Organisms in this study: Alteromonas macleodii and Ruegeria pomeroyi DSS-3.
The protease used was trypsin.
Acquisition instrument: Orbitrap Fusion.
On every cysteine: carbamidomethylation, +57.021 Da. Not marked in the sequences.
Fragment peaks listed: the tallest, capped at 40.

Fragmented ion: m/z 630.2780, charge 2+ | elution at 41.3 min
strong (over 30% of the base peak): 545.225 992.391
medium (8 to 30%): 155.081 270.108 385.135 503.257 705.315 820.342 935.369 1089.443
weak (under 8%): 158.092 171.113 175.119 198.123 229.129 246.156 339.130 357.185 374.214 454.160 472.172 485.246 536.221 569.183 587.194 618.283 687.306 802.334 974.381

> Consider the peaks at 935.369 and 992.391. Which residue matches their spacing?
A gap of 57.022 fits glycine (G), residue mass 57.021.

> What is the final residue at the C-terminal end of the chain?
Arginine, i.e. R.

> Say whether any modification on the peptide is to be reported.
None.

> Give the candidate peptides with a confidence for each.
1. GLPGDDSDEQAR: 0.99

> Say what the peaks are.
y1 (175.12) | y2 (246.16) | y3 (374.21) | y4 (503.26) | y5 (618.28) | y6 (705.32) | y7 (820.34) | y8 (935.37) | y9 (992.39) | y10 (1089.44) | y10++ (545.23) | b2 (171.11) | y1-NH3 (158.09) | y2-NH3 (229.13) | y3-NH3 (357.19) | y4-H2O (485.25) | y6-H2O (687.31) | y7-H2O (802.33) | y9-H2O (974.38) | y10-H2O++ (536.22) | internal-PG (155.08) | internal-PGD (270.11) | internal-PGDD (385.14) | internal-PGDDSD (587.19)

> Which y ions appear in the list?
y1, y2, y3, y4, y5, y6, y7, y8, y9 and y10.

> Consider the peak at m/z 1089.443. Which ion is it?
m/z: 1089.443 | Ion: y10 | Description: the last 10 residues (PGDDSDEQAR), charge 1+